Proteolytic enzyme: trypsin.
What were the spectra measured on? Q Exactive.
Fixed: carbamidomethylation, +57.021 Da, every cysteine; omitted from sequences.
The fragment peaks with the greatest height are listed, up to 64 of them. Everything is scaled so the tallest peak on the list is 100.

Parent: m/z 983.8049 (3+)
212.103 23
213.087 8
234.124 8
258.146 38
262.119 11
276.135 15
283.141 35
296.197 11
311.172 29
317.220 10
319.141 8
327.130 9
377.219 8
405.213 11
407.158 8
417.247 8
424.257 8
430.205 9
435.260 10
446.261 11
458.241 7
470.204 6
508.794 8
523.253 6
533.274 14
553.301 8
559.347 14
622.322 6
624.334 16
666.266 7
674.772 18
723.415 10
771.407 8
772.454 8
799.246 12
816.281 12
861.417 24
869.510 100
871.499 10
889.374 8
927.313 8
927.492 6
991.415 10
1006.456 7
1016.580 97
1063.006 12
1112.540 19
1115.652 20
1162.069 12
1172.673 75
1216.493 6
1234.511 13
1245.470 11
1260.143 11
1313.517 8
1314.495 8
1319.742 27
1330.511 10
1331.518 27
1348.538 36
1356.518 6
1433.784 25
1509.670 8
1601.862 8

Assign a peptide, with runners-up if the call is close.
TGVFQGGDNDENNPANFGVFPNVLEAVK
Match confidence: 99%

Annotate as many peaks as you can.
  317.22 y3
  446.26 y4
  559.35 y5
  772.45 y7
  869.51 y8
  435.26 y8(2+)
  1016.58 y9
  508.79 y9(2+)
  1115.65 y10
  1172.67 y11
  1319.74 y12
  1433.78 y13
  1601.86 y15
  258.15 b3
  405.21 b4
  533.27 b5
  991.42 b10
  1234.51 b12
  1348.54 b13
  1216.49 b12-18
  1331.52 b13-17
  377.22 a4
  212.10 int(NP)
  234.12 int(NF-28)
  262.12 int(NF)
  276.14 int(FQ)
  283.14 int(NPA)
  311.17 int(PNV)
  319.14 int(NFG)
  424.26 int(PNVL)
  458.24 int(VFPN)
  553.30 int(PNVLE)
  624.33 int(PNVLEA)

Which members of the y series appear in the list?
y3, y4, y5, y7, y8, y9, y10, y11, y12, y13 and y15.

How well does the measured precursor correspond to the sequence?
Error in ppm: -0.4 (calculated m/z 983.8053).

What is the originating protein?
Uncharacterized protein (FUG_LOCUS562587, A0A4U9EYE1, Gibberella zeae), residues 431 to 458.